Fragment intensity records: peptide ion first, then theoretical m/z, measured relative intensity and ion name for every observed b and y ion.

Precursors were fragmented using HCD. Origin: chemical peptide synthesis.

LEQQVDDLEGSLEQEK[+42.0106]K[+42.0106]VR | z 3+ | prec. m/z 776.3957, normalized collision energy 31
175.119 [63] "y1"
243.134 [55] "b2"
274.187 [30] "y2"
307.703 [5] "y4^2"
371.193 [15] "b3"
444.293 [44] "y3"
499.251 [9] "b4"
598.320 [22] "b5"
614.398 [56] "y4"
713.346 [5] "b6"
743.441 [68] "y5"
828.373 [25] "b7"
871.500 [100] "y6"
941.457 [23] "b8"
942.447 [6] "b16^2"
1000.542 [90] "y7"
1113.626 [8] "y8"
1200.658 [8] "y9"
1257.680 [19] "y10"
1386.722 [6] "y11"

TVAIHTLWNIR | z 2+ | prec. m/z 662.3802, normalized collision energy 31
175.119 [12] "y1"
201.123 [51] "b2"
272.160 [91] "b3"
288.203 [4] "y2"
385.245 [6] "b4"
402.246 [8] "y3"
461.761 [11] "b8^2"
470.262 [72] "y7^2"
522.303 [12] "b5"
526.804 [14] "y8^2"
562.322 [40] "y9^2"
588.325 [25] "y4"
611.856 [8] "y10^2"
623.351 [7] "b6"
701.409 [33] "y5"
736.435 [2] "b7"
802.457 [88] "y6"
922.515 [7] "b8"
939.516 [100] "y7"
1036.557 [2] "b9"
1052.600 [17] "y8"
1123.637 [32] "y9"
1149.641 [1] "b10"

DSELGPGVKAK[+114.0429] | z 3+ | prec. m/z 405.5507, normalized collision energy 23
203.066 [24] "b2"
261.156 [4] "y1"
332.109 [20] "b3"
332.193 [5] "y2"
357.219 [100] "y6^2"
385.730 [63] "y7^2"
442.272 [22] "y8^2"
445.193 [4] "b4"
460.288 [12] "y3"
502.214 [2] "b5"
506.793 [8] "y9^2"
550.309 [2] "y10^2"
559.356 [9] "y4"
616.378 [17] "y5"
713.430 [12] "y6"
770.452 [17] "y7"